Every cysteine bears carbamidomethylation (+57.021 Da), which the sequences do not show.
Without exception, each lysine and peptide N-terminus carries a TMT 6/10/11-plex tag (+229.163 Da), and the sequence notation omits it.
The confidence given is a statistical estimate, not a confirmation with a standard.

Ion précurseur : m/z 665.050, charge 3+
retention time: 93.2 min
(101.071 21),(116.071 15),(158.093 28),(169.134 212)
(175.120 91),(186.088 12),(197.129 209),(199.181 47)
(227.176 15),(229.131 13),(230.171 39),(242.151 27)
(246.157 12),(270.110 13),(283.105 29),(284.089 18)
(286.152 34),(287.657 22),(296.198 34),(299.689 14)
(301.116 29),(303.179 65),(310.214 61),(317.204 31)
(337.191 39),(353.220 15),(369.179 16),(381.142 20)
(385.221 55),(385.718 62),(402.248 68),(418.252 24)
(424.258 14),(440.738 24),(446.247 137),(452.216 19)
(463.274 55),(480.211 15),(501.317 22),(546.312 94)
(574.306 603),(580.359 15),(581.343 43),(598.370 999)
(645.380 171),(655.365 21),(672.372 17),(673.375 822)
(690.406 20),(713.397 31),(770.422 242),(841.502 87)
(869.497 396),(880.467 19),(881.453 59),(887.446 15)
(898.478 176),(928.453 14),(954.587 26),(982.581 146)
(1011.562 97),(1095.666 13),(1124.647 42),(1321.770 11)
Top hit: SEQVPVLIQGDPVVGAR
ID confidence: confident
PTMs: only the fixed ones; Elemental formula: C85[13C]4H150N23[15N]O27; Intensity explained: 93%; Organism: Desulfitobacterium hafniense; Neutral mass: 1992.128 Da; Order not shown by the fragments: Q9-G10
Marked peaks: 101.071 imm. Q | 158.093 y1-NH3+ | 169.134 int VP-CO | 175.120 y1+ | 186.088 int QG | 197.129 int VP | 199.181 int LI-CO | 227.176 int LI | 229.131 y2-NH3+ | 230.171 tag ion | 242.151 int IQ | 246.157 y2+ | 270.110 int GDP | 286.152 y3-NH3+ | 296.198 int VPV | 299.689 y6++ | 301.116 int QGD | 303.179 y3+ | 310.214 int PVL | 317.204 b1+ | 353.220 int PVVG | 369.179 int GDPV | 385.221 y4-NH3+ | 402.248 y4+ | 418.252 a2+ | 424.258 int QVPV | 440.738 y9-H2O++ | 446.247 b2+ | 501.317 y5+ | 546.312 a3+ | 574.306 b3+ | 581.343 y6-NH3+ | 598.370 y6+ | 645.380 a4+ | 655.365 b4-H2O+ | 673.375 b4+ | 713.397 y7+ | 770.422 b5+ | 841.502 a6+ | 869.497 b6+ | 880.467 y9-H2O+ | 881.453 y9-NH3+ | 898.478 y9+ | 954.587 a7+ | 982.581 b7+ | 1011.562 y10+ | 1095.666 b8+ | 1124.647 y11+

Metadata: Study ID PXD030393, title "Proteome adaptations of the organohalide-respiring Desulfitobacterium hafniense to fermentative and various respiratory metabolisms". The sample was taken from Desulfitobacterium hafniense DCB-2. Sample details: strain: DCB-2; material: cells; extract: OFF-Gel peptide fraction; fraction: 01. Proteolytic enzyme: trypsin. The instrument was Orbitrap Fusion Lumos, and the fragmentation method was HCD.